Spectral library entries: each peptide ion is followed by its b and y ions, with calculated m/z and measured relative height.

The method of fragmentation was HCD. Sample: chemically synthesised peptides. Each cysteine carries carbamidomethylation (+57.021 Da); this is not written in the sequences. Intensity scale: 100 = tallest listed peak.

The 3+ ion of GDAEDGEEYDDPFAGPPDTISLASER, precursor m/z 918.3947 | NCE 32
173.056 2 b2
175.119 40 y1
244.093 3 b3
373.135 1 b4
391.194 12 y3
438.743 1 y8(2+)
462.231 8 y4
488.162 9 b5
544.783 7 y10(2+)
545.184 2 b6
575.315 4 y5
593.309 100 y11(2+)
621.820 3 y12(2+)
657.338 6 y13(2+)
662.347 10 y6
775.431 16 y7
803.269 1 b8
876.479 10 y8
894.426 4 y17(2+)
966.332 2 b9
975.958 9 y18(2+)
991.505 6 y9
1040.479 3 y19(2+)
1088.558 30 y10
1185.611 15 y11
1196.386 2 b11
1242.632 28 y12
1313.670 9 y13
1440.507 1 b13
1568.566 2 b15

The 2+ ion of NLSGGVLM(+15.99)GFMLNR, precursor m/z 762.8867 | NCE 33
175.119 15 y1
228.134 1 b2
315.166 13 b3
372.188 16 b4
429.209 4 b5
548.786 3 y9(2+)
577.296 2 y10(2+)
705.865 1 y13(2+)
1096.564 38 y9
1153.586 100 y10
1410.723 1 y13

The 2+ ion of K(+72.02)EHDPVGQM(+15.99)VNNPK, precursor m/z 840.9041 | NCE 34
147.113 7 y1
244.166 58 y2
330.166 11 b2
358.208 14 y3
467.225 41 b3
472.251 17 y4
555.748 10 b9(2+)
571.320 15 y5
582.252 100 b4
676.325 16 y12(2+)
679.305 7 b5
778.373 23 b6
835.394 9 b7
903.435 19 y8
963.453 20 b8
1099.556 75 y10
1110.488 10 b9
1214.583 16 y11
1323.600 8 b11
1437.643 10 b12

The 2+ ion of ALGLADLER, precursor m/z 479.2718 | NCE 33
175.119 22 y1
185.128 20 b2
242.150 18 b3
304.162 4 y2
417.246 23 y3
532.273 15 y4
603.310 39 y5
716.394 11 y6
773.415 100 y7
886.499 1 y8

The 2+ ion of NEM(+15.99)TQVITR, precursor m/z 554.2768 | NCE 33
175.119 81 y1
244.093 24 b2
276.167 11 y2
389.251 21 y3
391.128 18 b3
432.734 5 y7(2+)
488.319 56 y4
492.176 12 b4
616.378 36 y5
620.234 5 b5
864.461 100 y7

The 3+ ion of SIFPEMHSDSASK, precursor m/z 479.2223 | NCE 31
147.113 23 y1
201.123 100 b2
234.145 1 y2
254.124 1 y5(2+)
305.182 1 y3
366.170 2 y7(2+)
392.214 1 y4
421.697 1 b7(2+)
431.690 1 y8(2+)
496.211 1 y9(2+)
507.241 1 y5
522.726 1 b9(2+)
544.737 11 y10(2+)
594.273 2 y6
601.761 1 b11(2+)
618.272 7 y11(2+)
731.332 2 y7
842.387 1 b7
862.372 2 y8
991.415 1 y9
1088.468 1 y10

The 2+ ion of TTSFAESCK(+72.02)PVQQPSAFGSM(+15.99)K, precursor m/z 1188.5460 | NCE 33
147.113 14 y1
203.103 9 b2
294.148 9 y2
438.202 28 y4
585.270 24 y5
656.307 10 y6
840.392 100 y8
968.451 10 y9
1043.982 11 y18(2+)
1292.630 67 y12

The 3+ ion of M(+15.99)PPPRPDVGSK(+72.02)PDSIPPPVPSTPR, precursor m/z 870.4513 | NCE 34
175.119 11 y1
245.095 3 b2
272.172 5 y2
279.156 2 y5(2+)
373.219 3 y3
425.743 44 y8(2+)
474.269 32 y9(2+)
557.304 23 y5
595.302 3 b5
625.814 7 b11(2+)
753.425 22 y7
775.369 3 b14(2+)
807.382 3 b7
850.478 25 y8
947.531 100 y9
1050.504 7 b10
1147.647 3 y11
1250.620 22 b11
1359.727 8 y13
1549.732 4 b14
1662.816 8 b15

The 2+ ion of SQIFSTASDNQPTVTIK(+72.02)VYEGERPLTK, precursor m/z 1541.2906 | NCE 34
216.098 100 b2
329.182 61 b3
458.297 16 y4
476.250 24 b4
800.462 27 y7
929.505 20 y8
1092.568 40 y9
1191.637 37 y10
1391.753 41 y11
1605.885 20 y13
1903.053 28 y16